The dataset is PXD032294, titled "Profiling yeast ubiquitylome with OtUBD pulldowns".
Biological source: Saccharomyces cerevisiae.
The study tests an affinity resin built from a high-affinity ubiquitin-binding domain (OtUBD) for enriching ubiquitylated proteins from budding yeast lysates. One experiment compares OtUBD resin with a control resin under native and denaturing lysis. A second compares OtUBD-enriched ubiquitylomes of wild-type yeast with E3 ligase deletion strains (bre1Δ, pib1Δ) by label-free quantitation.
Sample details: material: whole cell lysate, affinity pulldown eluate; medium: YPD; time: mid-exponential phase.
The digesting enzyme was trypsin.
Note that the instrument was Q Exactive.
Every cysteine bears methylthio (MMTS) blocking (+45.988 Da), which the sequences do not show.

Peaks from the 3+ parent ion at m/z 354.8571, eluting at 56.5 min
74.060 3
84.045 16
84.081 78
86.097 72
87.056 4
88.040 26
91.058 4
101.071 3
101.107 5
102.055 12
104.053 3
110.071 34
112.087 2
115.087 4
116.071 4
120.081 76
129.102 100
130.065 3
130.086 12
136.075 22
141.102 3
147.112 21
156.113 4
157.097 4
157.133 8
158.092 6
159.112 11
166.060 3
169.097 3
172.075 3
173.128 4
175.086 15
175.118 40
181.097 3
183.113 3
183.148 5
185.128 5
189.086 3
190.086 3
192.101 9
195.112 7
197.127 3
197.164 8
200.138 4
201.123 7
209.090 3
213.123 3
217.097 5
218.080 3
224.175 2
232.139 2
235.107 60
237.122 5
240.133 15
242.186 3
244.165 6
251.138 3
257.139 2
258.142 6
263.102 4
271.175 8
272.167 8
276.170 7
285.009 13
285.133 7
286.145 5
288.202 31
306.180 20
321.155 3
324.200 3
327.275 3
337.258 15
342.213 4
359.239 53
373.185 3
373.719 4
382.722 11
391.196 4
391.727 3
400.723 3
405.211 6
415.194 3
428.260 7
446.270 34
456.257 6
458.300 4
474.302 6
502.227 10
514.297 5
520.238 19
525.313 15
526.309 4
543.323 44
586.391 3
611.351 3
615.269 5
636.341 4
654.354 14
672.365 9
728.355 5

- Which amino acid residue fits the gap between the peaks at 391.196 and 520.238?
  Taking the difference yields 129.042, in agreement with glutamate (E), residue mass 129.043.

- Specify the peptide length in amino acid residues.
  A total of 9 residues.

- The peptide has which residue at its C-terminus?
  R = arginine.

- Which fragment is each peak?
  175.118 y1; 288.202 y2; 359.239 y3; 446.270 y4; 543.323 y5; 272.167 y5 2+; 672.365 y6; 263.102 b2; 391.196 b3; 520.238 b4; 158.092 y1-NH3; 271.175 y2-NH3; 342.213 y3-NH3; 428.260 y4-H2O; 525.313 y5-H2O; 654.354 y6-H2O; 391.727 y7-H2O 2+; 373.185 b3-H2O; 502.227 b4-H2O; 88.040 a1; 235.107 a2; 157.133 int AI-CO; 185.128 int AI; 240.133 int KE-H2O; 258.142 int KE; 276.170 int FK; 405.211 int FKE; 84.045 E-H2O immonium; 84.081 K-NH3 immonium; 86.097 L/I immonium; 101.107 K immonium; 102.055 E immonium; 112.087 R-NH3 immonium; 120.081 F immonium

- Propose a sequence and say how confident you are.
  DFKEPSAIR
Conf.: 0.99

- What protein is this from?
  tRNA pseudouridine synthase 1 (PUS1, Q12211), residues 318 to 326.

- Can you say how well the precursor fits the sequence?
  From the calculated m/z, 354.8575, an error of -1.0 ppm follows.

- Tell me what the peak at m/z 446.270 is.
  At m/z 446.270 the ion is y4, which denotes the last 4 residues (SAIR), charge 1+.

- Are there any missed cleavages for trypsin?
  Missed cleavage count: 1; located after K3.